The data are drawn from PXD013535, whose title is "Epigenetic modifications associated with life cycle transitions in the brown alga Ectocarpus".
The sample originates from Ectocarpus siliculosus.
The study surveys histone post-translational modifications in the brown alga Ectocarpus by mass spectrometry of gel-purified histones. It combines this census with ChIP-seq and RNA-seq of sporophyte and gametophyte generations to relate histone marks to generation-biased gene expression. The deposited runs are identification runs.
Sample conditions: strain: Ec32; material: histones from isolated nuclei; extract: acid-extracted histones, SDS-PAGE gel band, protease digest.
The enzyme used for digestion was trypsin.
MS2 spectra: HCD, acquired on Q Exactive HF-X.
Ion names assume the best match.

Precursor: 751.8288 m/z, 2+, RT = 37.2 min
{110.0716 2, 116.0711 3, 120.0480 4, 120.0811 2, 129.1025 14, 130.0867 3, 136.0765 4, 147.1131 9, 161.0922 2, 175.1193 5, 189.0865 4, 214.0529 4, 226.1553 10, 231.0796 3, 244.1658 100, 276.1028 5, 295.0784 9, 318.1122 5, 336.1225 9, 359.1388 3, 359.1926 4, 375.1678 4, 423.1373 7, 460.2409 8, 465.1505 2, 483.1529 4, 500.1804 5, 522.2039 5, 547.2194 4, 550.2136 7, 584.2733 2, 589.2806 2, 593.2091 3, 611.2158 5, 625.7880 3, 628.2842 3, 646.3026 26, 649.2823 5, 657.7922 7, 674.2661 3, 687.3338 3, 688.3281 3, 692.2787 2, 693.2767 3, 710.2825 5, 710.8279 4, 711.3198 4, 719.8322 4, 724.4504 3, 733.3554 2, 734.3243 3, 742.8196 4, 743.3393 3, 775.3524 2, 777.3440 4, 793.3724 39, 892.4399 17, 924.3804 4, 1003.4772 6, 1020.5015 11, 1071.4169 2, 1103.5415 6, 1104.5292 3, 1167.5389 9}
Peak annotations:
- 147.1131: y1 +K
- 244.1658: y2 +P
- 359.1926: y3 +D
- 460.2409: y4 +T
- 589.2806: y5 +E
- 646.3026: y6 +G
- 793.3724: y7 +F
- 892.4399: y8 +V
- 1020.5015: y9 +Q
- 1167.5389: y10 +M[Oxidation]
- 584.2733: y10²⁺
- 657.7922: y11²⁺ +M[Oxidation]
- 189.0865: b2 +ST
- 336.1225: b3 +M[Oxidation]
- 483.1529: b4 +M[Oxidation]
- 611.2158: b5 +Q
- 710.2825: b6 +V
- 129.1025: y1-H2O
- 130.0867: y1-NH3
- 226.1553: y2-H2O
- 1003.4772: y9-NH3
- 1103.5415: y10-CH4SO
- 625.7880: y11-CH4SO²⁺
- 649.2823: y11-NH3²⁺
- 318.1122: b3-H2O
- 465.1505: b4-H2O
- 547.2194: b5-CH4SO
- 593.2091: b5-H2O
- 692.2787: b6-H2O
- 161.0922: a2
- 719.8322: p-CH4SO²⁺
- 742.8196: p-H2O²⁺
- 276.1028: int(M[Oxidation]Q)
- 295.0784: int(M[Oxidation]M[Oxidation])
- 375.1678: int(M[Oxidation]QV)
- 423.1373: int(M[Oxidation]M[Oxidation]Q)
- 522.2039: int(M[Oxidation]M[Oxidation]QV)
- 120.0811: imm(F)
Proposed sequence: STM[Oxidation]M[Oxidation]QVFGETDPK
Match probability: 99%
Lower-ranked matches: nothing close
Theoretical neutral mass: 1501.6429 Da; Precursor mass error: +0.1 ppm; Explained intensity: 81%; Cleavages seen: 11 of 12; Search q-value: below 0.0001; Protein match: Oxoglutarate/malate translocator (Esi_0206_0009, D8LI74); Taxon: Ectocarpus siliculosus; Measured neutral mass: 1501.643 Da